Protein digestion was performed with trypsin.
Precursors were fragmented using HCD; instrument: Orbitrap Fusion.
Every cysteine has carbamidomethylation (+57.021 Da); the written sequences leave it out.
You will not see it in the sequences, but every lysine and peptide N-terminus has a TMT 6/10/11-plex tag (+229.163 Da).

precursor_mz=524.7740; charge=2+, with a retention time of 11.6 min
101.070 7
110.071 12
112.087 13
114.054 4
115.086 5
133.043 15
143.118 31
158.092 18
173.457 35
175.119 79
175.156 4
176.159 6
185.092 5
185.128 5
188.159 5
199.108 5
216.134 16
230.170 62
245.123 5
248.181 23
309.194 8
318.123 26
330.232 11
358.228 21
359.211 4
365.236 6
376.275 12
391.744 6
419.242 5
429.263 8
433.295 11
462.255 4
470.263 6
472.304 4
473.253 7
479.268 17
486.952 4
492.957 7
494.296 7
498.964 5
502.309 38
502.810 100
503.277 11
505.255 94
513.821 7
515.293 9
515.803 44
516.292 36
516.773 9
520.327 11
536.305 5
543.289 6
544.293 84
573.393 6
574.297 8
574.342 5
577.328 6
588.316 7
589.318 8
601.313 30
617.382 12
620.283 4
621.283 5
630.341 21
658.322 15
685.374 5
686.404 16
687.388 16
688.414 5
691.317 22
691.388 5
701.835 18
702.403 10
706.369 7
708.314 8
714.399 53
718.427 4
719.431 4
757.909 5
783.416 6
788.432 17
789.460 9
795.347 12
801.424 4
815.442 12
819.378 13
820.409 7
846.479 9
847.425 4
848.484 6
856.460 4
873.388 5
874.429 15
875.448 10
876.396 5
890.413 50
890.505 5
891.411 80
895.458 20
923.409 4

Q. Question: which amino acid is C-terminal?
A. Arginine, written R.

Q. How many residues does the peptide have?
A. The peptide has 7 residues.

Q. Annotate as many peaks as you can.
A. imm. Q = 101.070; imm. R-NH3 = 112.087; imm. C(cam) = 133.043; y1-NH3 = 158.092; y1 = 175.119; cleaved tag = 230.170; y2-NH3 = 318.123; a1 = 330.232; b1 = 358.228; b2 = 429.263; y4 = 505.255; a3 = 516.292; b3 = 544.293; b4 = 601.313; y5 = 620.283; a5 = 686.404; y6 = 691.317; b5 = 714.399; b6 = 874.429

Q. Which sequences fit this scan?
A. QADGLCR
Posterior probability: 99%

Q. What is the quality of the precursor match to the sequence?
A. With a calculated m/z of 524.7740, the error comes to 0.0 ppm.